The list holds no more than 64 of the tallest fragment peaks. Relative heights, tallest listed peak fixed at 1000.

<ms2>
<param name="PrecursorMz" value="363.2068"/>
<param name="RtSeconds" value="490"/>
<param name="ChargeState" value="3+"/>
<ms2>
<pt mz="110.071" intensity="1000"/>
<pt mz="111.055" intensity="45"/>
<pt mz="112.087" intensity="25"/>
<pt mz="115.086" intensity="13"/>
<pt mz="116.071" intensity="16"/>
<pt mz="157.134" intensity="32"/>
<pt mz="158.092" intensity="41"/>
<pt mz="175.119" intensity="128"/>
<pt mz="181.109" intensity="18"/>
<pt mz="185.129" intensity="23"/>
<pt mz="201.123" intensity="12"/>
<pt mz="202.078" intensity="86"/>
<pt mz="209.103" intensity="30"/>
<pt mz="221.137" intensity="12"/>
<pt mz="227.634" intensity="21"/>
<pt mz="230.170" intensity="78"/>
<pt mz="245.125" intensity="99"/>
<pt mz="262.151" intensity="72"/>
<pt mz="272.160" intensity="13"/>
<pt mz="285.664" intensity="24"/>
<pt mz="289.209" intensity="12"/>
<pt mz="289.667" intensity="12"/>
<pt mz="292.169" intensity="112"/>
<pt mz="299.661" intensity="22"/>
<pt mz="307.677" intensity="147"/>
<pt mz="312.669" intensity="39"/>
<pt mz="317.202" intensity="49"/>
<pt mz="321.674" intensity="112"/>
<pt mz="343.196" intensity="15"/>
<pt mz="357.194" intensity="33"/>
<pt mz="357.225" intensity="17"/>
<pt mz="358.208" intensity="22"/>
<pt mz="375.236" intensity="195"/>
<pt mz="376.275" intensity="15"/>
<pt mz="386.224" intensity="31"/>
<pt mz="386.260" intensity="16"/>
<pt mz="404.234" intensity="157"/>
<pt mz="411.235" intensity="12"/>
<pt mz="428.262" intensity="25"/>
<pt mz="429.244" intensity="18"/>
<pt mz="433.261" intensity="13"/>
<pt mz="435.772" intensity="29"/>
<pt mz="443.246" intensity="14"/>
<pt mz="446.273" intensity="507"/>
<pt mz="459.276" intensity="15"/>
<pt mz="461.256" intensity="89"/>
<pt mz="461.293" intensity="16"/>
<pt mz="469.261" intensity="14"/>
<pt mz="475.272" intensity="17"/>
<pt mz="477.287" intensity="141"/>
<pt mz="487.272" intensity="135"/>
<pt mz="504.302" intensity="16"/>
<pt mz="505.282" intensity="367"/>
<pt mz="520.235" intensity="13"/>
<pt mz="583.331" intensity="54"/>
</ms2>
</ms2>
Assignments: 175.12 y1; 262.15 y2; 375.24 y3; 446.27 y4; 583.33 y5; 292.17 y5++; 317.20 b1; 404.23 b2; 505.28 b3; 321.67 b4++; 357.19 b5++; 158.09 y1-NH3; 245.13 y2-NH3; 357.23 y3-H2O; 358.21 y3-NH3; 428.26 y4-H2O; 429.24 y4-NH3; 386.22 b2-H2O; 487.27 b3-H2O; 312.67 b4-H2O++; 289.21 a1; 477.29 a3; 157.13 internal-AL-CO; 181.11 internal-HA-CO; 185.13 internal-AL; 201.12 internal-LS; 209.10 internal-HA; 272.16 internal-ALS; 110.07 imm H; 112.09 imm R-NH3; 230.17 whole tag
Likeliest peptide: (tmt)-SSTHALSR 0.99
Modifications: a TMT 6/10/11-plex tag on the N-terminus
Elemental formula: C42[13C]4H79N14[15N]O15
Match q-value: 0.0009
Precursor neutral mass: 1086.599 Da
Peptide ends: one end was not made by the enzyme

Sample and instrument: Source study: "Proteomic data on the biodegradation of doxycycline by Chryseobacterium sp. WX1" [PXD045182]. Material from Chryseobacterium sp. P567 was analysed. Sample conditions: strain: WX1; material: cells; time: 24 h; medium: doxycycline degradation medium. Proteins were proteolysed with trypsin. Instrument used: Orbitrap Exploris 480. Fragmentation used: HCD.